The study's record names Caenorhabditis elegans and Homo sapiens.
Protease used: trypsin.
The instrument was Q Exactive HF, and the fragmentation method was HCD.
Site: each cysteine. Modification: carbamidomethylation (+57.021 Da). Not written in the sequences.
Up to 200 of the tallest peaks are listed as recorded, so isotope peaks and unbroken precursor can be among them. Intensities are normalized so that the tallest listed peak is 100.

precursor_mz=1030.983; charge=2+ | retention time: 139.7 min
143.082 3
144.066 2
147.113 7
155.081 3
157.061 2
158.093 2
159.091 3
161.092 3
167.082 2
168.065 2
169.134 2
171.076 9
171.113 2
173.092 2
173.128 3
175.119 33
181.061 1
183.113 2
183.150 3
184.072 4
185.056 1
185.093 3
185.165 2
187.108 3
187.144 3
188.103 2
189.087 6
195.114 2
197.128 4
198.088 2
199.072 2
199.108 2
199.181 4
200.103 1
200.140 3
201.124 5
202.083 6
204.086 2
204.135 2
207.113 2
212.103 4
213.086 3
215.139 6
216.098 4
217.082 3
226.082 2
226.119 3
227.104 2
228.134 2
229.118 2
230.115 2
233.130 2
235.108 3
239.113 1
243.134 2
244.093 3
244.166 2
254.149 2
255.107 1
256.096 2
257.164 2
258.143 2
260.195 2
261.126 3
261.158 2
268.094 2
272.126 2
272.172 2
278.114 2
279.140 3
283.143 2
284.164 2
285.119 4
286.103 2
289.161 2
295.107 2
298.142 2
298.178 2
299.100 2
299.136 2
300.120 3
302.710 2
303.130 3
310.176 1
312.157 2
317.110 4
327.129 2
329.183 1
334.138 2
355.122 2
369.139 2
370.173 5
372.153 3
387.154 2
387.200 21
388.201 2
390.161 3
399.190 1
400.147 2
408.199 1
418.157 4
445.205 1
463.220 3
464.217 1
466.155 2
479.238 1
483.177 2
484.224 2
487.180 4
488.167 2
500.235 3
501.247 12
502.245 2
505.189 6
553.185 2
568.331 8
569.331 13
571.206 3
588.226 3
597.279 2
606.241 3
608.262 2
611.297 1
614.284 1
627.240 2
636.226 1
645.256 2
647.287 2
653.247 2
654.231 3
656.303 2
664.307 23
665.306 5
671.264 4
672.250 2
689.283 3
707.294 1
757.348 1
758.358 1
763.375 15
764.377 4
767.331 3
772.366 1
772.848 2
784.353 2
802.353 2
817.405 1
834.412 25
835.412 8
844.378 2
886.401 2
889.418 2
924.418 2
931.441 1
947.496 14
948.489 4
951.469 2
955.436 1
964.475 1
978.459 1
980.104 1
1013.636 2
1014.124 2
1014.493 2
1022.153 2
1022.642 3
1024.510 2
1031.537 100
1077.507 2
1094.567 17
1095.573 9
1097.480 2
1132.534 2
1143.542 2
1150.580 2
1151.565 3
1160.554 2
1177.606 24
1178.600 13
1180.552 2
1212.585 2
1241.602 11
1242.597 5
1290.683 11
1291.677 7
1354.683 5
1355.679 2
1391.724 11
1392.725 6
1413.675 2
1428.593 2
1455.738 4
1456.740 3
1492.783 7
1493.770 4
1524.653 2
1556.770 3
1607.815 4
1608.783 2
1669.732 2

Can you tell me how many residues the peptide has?
Length: 18 residues.

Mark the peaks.
175.12 y1 +R, 387.20 y3 +PD, 501.25 y4 +N, 664.31 y5 +Y, 763.38 y6 +V, 834.41 y7 +A, 947.50 y8 +L, 1094.57 y9 +F, 1241.60 y10 +M(ox), 1354.68 y11 +I, 1455.74 y12 +T, 1556.77 y13 +T, 189.09 b2 +ST, 303.13 b3 +N, 390.16 b4 +S, 505.19 b5 +D, 606.24 b6 +T, 707.29 b7 +T, 158.09 y1-NH3, 370.17 y3-NH3, 647.29 y5-NH3, 1177.61 y10-CH4SO, 1290.68 y11-CH4SO, 1492.78 y13-CH4SO, 1607.82 y14-CH4SO, 978.46 y17-H2O^2, 171.08 b2-H2O, 285.12 b3-H2O, 286.10 b3-NH3, 372.15 b4-H2O, 487.18 b5-H2O, 488.17 b5-NH3, 588.23 b6-H2O, 689.28 b7-H2O, 802.35 b8-H2O, 161.09 a2, 171.11 internal AV, 184.07 internal NS-H2O, 185.09 internal PD-CO, 187.14 internal TI-CO, 188.10 internal TN-CO, 197.13 internal TI-H2O, 198.09 internal TN-H2O, 199.07 internal DT-H2O, 202.08 internal NS, 212.10 internal NP, 213.09 internal PD, 215.14 internal TI, 216.10 internal TN, 217.08 internal DT, 261.13 internal IM(ox), 261.16 internal FL, 278.11 internal YN, 299.10 internal NSD-H2O, 317.11 internal NSD, 327.13 internal NPD, 408.20 internal IM(ox)F, 418.16 internal TNSD, 463.22 internal TTIM(ox), 388.20 y3 iso1, 502.25 y4 iso1, 665.31 y5 iso1, 764.38 y6 iso1, 835.41 y7 iso1, 1095.57 y9 iso1, 1178.60 y10-CH4SO iso1, 1242.60 y10 iso1, 1291.68 y11-CH4SO iso1, 1355.68 y11 iso1, 1456.74 y12 iso1

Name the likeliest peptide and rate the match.
STNSDTTIM(ox)FLAVYNPDR
Conf.: 0.99

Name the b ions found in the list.
b2, b3, b4, b5, b6 and b7.

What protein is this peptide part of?
CUB_2 domain-containing protein (hpo-6, Q95Y17, Caenorhabditis elegans), residues 139 to 156.

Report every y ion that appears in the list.
y1, y3, y4, y5, y6, y7, y8, y9, y10, y11, y12 and y13.

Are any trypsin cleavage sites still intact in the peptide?
None.